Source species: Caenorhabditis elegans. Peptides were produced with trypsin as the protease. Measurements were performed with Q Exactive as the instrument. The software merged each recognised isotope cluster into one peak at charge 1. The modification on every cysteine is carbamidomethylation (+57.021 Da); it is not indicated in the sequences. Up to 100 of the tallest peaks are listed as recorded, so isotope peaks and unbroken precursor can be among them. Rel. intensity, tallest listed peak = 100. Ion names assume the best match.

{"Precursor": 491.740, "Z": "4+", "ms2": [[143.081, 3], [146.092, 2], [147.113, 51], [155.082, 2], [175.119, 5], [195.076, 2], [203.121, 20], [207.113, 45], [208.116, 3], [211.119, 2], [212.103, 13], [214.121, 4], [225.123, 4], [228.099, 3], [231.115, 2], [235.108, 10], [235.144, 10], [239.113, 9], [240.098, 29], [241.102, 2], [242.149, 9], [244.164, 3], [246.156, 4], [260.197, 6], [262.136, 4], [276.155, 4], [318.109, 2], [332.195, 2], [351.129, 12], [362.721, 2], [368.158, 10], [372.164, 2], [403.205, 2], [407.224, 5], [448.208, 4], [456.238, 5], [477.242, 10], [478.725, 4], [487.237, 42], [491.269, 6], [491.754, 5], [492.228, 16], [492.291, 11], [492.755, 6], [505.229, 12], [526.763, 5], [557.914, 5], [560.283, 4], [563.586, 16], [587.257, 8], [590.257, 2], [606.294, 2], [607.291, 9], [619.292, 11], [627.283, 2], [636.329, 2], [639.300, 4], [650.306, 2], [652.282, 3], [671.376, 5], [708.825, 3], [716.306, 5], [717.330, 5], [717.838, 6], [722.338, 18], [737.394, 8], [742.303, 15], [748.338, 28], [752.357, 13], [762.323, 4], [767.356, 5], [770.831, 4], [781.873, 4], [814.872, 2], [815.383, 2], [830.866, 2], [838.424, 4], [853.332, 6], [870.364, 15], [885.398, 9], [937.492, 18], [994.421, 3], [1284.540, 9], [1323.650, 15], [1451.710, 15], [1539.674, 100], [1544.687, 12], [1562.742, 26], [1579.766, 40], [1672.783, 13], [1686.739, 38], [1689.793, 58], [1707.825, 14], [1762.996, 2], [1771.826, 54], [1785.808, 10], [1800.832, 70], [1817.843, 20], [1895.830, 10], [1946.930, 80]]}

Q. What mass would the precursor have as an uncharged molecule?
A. Result 1962.931 Da; calc: (m/z − 1.00728) × 4.

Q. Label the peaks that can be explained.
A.
y1 147.113
y2 260.197
y6 838.424
y7 937.492
y8^2+ 526.763
y10 1323.650
y11 1451.710
y12 1579.766
y13 1707.825
b14 1817.843
y11-NH3^2+ 717.838
y12-NH3 1562.742
y12-NH3^2+ 781.873
b2-H2O 239.113
b2-NH3 240.098
b3-NH3 368.158
b7-NH3^2+ 448.208
b8-H2O^2+ 505.229
b12-H2O 1539.674
b12-NH3^2+ 770.831
b13-H2O 1686.739
precursor-H2O^4+ 487.237
b2-NH3 isotope 241.102

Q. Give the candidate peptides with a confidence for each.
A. QQQQQRDDVCRDFLK
Reliability: confident

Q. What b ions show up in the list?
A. b14.

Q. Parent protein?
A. C3H1-type domain-containing protein (CELE_Y53G8AR.9, Q9N3F7), residues 50 to 64.

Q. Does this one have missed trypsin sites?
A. 2 altogether: after R6 and R11.